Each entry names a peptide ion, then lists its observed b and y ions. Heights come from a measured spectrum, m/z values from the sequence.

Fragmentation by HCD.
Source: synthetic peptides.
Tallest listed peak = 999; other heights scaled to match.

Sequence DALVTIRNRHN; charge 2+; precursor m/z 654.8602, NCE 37
mz=133.0608 int=320 y1+
mz=187.0713 int=420 b2+
mz=270.1197 int=500 y2+
mz=300.1554 int=609 b3+
mz=399.2238 int=80 b4+
mz=405.2281 int=50 y6++
mz=426.2208 int=60 y3+
mz=455.7519 int=70 y7++
mz=500.2715 int=60 b5+
mz=505.2861 int=40 y8++
mz=520.3040 int=200 b9++
mz=540.2637 int=150 y4+
mz=561.8282 int=40 y9++
mz=588.8334 int=450 b10++
mz=597.3467 int=999 y10++
mz=769.4567 int=60 b7+
mz=809.4489 int=30 y6+
mz=910.4966 int=60 y7+
mz=1009.5650 int=30 y8+
mz=1039.6007 int=70 b9+

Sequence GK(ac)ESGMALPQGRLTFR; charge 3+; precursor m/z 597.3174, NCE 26
mz=228.1343 int=220 b2+
mz=357.1768 int=70 b3+
mz=444.2089 int=10 b4+
mz=487.7802 int=80 y8++
mz=544.3222 int=50 y9++
mz=579.8408 int=110 y10++
mz=645.3610 int=70 y11++
mz=673.8717 int=240 y12++
mz=717.3878 int=639 y13++
mz=781.9090 int=999 y14++

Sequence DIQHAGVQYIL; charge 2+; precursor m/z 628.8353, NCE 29
mz=132.1019 int=80 y1+
mz=229.1183 int=30 b2+
mz=245.1860 int=240 y2+
mz=361.1850 int=50 b7++
mz=408.2493 int=20 y3+
mz=425.2143 int=380 b8++
mz=494.2358 int=70 b4+
mz=506.7460 int=310 b9++
mz=565.2729 int=110 b5+
mz=622.2944 int=100 b6+
mz=721.3628 int=250 b7+
mz=849.4213 int=919 b8+
mz=1012.4847 int=999 b9+
mz=1125.5687 int=70 b10+

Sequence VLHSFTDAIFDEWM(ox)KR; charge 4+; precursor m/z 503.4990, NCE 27
mz=175.1190 int=20 y1+
mz=213.1598 int=50 b2+
mz=318.6679 int=10 y4++
mz=343.1604 int=20 y7+++
mz=343.1870 int=20 b6++
mz=350.2187 int=40 b3+
mz=380.8551 int=40 y8+++
mz=383.1892 int=70 y5++
mz=400.7005 int=70 b7++
mz=436.2191 int=40 b8++
mz=437.2507 int=20 b4+
mz=440.7027 int=130 y6++
mz=450.2493 int=20 y3+
mz=514.2369 int=999 y7++
mz=570.7789 int=340 y8++
mz=584.3191 int=40 b5+
mz=600.2787 int=20 y14+++
mz=606.2975 int=210 y9++
mz=636.3286 int=40 y4+
mz=637.9734 int=40 y15+++
mz=663.8110 int=210 y10++
mz=685.3668 int=30 b6+
mz=714.3348 int=30 y11++
mz=765.3712 int=40 y5+
mz=800.3937 int=110 b7+
mz=831.3851 int=10 y13++
mz=871.4308 int=170 b8+
mz=880.3982 int=40 y6+
mz=1027.4666 int=40 y7+

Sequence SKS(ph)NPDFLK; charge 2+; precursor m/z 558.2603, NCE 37
mz=147.1128 int=959 y1+
mz=216.1343 int=999 b2+
mz=260.1969 int=430 y2+
mz=310.1761 int=20 y5++
mz=355.1313 int=50 b6++
mz=383.1326 int=20 b3+
mz=407.2653 int=519 y3+
mz=497.1756 int=20 b4+
mz=514.7443 int=60 y8++
mz=522.2922 int=120 y4+
mz=619.3450 int=929 y5+
mz=709.2552 int=160 b6+
mz=733.3879 int=340 y6+
mz=856.3237 int=30 b7+
mz=900.3863 int=100 y7+

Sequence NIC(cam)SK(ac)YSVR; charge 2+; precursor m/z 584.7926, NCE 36
mz=175.1190 int=150 y1+
mz=228.1343 int=110 b2+
mz=274.1874 int=40 y2+
mz=347.6978 int=10 y5++
mz=361.2194 int=140 y3+
mz=388.1649 int=40 b3+
mz=471.2291 int=30 y7++
mz=524.2827 int=240 y4+
mz=694.3882 int=130 y5+
mz=781.4203 int=420 y6+
mz=941.4509 int=999 y7+
mz=1054.5350 int=10 y8+

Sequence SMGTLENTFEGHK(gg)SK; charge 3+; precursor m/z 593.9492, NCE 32
mz=147.1128 int=260 y1+
mz=219.0798 int=509 b2+
mz=234.1448 int=330 y2+
mz=276.1013 int=140 b3+
mz=335.6852 int=60 y5++
mz=377.1489 int=70 b4+
mz=473.7407 int=100 y7++
mz=476.2827 int=440 y3+
mz=524.2645 int=110 y8++
mz=581.2860 int=360 y9++
mz=613.3416 int=250 y4+
mz=645.8073 int=450 y10++
mz=670.3631 int=719 y5+
mz=702.3493 int=430 y11++
mz=752.8732 int=150 y12++
mz=781.3839 int=999 y13++
mz=799.4057 int=549 y6+
mz=946.4741 int=649 y7+
mz=1047.5217 int=460 y8+
mz=1161.5647 int=579 y9+
mz=1290.6073 int=200 y10+

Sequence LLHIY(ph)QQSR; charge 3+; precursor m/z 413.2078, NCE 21
mz=175.1190 int=30 y1+
mz=195.6084 int=20 y3++
mz=227.1754 int=40 b2+
mz=259.6377 int=30 y4++
mz=262.1510 int=310 y2+
mz=360.6777 int=150 b5++
mz=364.2343 int=170 b3+
mz=381.1525 int=60 y5++
mz=390.2096 int=440 y3+
mz=424.7069 int=240 b6++
mz=437.6946 int=60 y6++
mz=477.3184 int=120 b4+
mz=488.7362 int=40 b7++
mz=506.2240 int=390 y7++
mz=518.2681 int=150 y4+
mz=562.7661 int=999 y8++
mz=720.3480 int=210 b5+
mz=761.2978 int=80 y5+
mz=848.4066 int=80 b6+
mz=874.3818 int=60 y6+

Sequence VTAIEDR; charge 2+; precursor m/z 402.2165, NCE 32
mz=175.1190 int=330 y1+
mz=201.1234 int=190 b2+
mz=266.6399 int=10 y4++
mz=290.1459 int=250 y2+
mz=419.1885 int=240 y3+
mz=532.2725 int=350 y4+
mz=603.3097 int=999 y5+
mz=704.3574 int=609 y6+

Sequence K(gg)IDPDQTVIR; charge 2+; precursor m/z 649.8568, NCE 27
mz=175.1190 int=60 y1+
mz=288.2030 int=30 y2+
mz=356.2292 int=230 b2+
mz=387.2714 int=20 y3+
mz=471.2562 int=320 b3+
mz=472.2458 int=40 y8++
mz=488.3191 int=40 y4+
mz=616.3777 int=100 y5+
mz=683.3359 int=30 b5+
mz=731.4046 int=30 y6+
mz=811.3945 int=20 b6+
mz=828.4574 int=929 y7+
mz=912.4421 int=10 b7+
mz=943.4843 int=999 y8+
mz=1011.5106 int=20 b8+
mz=1056.5684 int=110 y9+
mz=1124.5946 int=20 b9+

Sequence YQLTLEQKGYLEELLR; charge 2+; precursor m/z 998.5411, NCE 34
mz=175.1190 int=263 y1+
mz=288.2030 int=105 y2+
mz=292.1292 int=933 b2+
mz=401.2871 int=105 y3+
mz=405.2133 int=145 b3+
mz=506.2609 int=92 b4+
mz=530.3297 int=171 y4+
mz=745.9143 int=79 y12++
mz=748.3876 int=66 b6+
mz=772.4564 int=158 y6+
mz=852.9802 int=158 y14++
mz=935.5197 int=184 y7+
mz=992.5411 int=999 y8+
mz=1061.5626 int=66 b9+
mz=1120.6361 int=434 y9+
mz=1248.6947 int=486 y10+
mz=1377.7373 int=513 y11+
mz=1490.8213 int=276 y12+
mz=1591.8690 int=250 y13+
mz=1704.9530 int=171 y14+

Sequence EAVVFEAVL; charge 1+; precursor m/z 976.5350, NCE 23
mz=201.0870 int=10 b2+
mz=300.1554 int=80 b3+
mz=399.2238 int=110 b4+
mz=546.2922 int=230 b5+
mz=578.3184 int=80 y5+
mz=675.3348 int=250 b6+
mz=677.3868 int=30 y6+
mz=746.3719 int=999 b7+
mz=845.4404 int=649 b8+

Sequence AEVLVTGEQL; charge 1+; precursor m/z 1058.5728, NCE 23
mz=201.0870 int=20 b2+
mz=260.1605 int=90 y2+
mz=300.1554 int=160 b3+
mz=389.2031 int=20 y3+
mz=413.2395 int=440 b4+
mz=446.2245 int=30 y4+
mz=512.3079 int=629 b5+
mz=547.2722 int=999 y5+
mz=613.3555 int=559 b6+
mz=646.3406 int=400 y6+
mz=670.3770 int=200 b7+
mz=759.4247 int=200 y7+
mz=799.4196 int=779 b8+
mz=858.4931 int=80 y8+
mz=927.4782 int=569 b9+

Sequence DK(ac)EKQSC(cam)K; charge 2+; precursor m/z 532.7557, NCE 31
mz=147.1128 int=589 y1+
mz=286.1397 int=659 b2+
mz=307.1435 int=350 y2+
mz=394.1755 int=380 y3+
mz=415.1823 int=400 b3+
mz=475.2422 int=999 y7++
mz=522.2341 int=360 y4+
mz=650.3290 int=669 y5+
mz=671.3359 int=220 b5+
mz=758.3679 int=110 b6+
mz=779.3716 int=939 y6+
mz=918.3986 int=90 b7+